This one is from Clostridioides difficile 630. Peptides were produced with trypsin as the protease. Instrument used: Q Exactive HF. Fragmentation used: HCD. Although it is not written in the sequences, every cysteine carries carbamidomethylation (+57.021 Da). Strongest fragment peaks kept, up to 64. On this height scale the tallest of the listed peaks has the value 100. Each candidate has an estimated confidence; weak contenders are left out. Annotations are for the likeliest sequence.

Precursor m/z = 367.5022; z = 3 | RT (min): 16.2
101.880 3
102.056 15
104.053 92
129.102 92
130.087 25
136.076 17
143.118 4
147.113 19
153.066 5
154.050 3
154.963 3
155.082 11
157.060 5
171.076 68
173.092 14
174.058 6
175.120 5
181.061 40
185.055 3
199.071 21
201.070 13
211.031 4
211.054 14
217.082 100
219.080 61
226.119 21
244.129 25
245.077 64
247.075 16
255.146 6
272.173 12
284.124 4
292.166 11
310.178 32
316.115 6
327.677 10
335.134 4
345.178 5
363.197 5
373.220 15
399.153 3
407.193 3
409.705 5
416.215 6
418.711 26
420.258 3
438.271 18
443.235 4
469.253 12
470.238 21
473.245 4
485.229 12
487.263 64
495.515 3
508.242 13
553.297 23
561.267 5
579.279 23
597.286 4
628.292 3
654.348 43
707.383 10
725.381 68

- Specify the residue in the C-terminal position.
  Residue: lysine (K).

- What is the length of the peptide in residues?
  It contains 9 residues.

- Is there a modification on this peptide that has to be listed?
  Nope.

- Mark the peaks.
  y1-H2O+ 129.102; M immonium 104.053; y6+ 725.381; a2+ 219.080; y5+ 654.348; y2+ 310.178; y7-H2O++ 418.711; y1-NH3+ 130.087; y4+ 553.297; y1+ 147.113; y3+ 438.271; Y immonium 136.076; b2+ 247.075; E immonium 102.056; int TDKY 508.242; y8++ 485.229; y2-H2O+ 292.166; y5++ 327.677; y6-H2O+ 707.383; int DEA 316.115; int ATDK 416.215; y6++ 363.197; int TDK 345.178; int DKY 407.193; y3-H2O+ 420.258

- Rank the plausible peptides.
  MDEATDKYK
Confidence: very strong
Lower-ranked matches: none close

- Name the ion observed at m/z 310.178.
  The peak at m/z 310.178 is y2+: the last 2 residues (YK), charge 1+.

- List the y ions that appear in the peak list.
  y1, y2, y3, y4, y5, y6 and y8.